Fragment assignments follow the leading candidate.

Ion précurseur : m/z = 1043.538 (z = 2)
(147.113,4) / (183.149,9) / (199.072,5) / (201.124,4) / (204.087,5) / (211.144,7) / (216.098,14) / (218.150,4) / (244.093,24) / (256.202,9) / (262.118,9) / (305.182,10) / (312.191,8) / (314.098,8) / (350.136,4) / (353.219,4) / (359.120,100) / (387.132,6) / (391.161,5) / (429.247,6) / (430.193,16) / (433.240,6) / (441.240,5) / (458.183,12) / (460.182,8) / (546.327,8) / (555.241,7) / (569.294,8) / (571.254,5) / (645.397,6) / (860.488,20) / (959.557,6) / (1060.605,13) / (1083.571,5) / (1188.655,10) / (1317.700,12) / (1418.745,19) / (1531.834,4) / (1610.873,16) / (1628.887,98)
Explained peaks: 147.113 [y1] | 218.150 [y2] | 305.182 [y3] | 433.240 [y4] | 546.327 [y5] | 645.397 [y6] | 860.488 [y8] | 959.557 [y9] | 1060.605 [y10] | 1188.655 [y11] | 1317.700 [y12] | 1418.745 [y13] | 1531.834 [y14] | 1628.887 [y15] | 244.093 [b2] | 359.120 [b3] | 555.241 [b5] | 201.124 [y2-NH3] | 1610.873 [y15-H2O] | 216.098 [a2] | 183.149 [internal PL-CO] | 211.144 [internal PL] | 312.191 [internal PLT] | 569.294 [internal PLTEQ]
Hits:
* [Carbamidomethyl]-GEDVPLTEQTVSQVLQSAK (0.70)

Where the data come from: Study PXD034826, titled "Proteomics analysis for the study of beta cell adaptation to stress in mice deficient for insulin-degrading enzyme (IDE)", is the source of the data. Source species: Mus musculus. Islets (~100 per mouse) lysed in RIPA, ethanol-precipitated, reduced/alkylated (TCEP/CAA), trypsin digested; nanoLC on 50 cm C18 column, 180 min gradient, Q Exactive Plus, top-10 data-dependent HCD, triplicate injections. Recorded for this sample: strain: NOD; material: pancreatic islets. Peptides were produced with trypsin as the protease. The software merged each recognised isotope cluster into one peak at charge 1.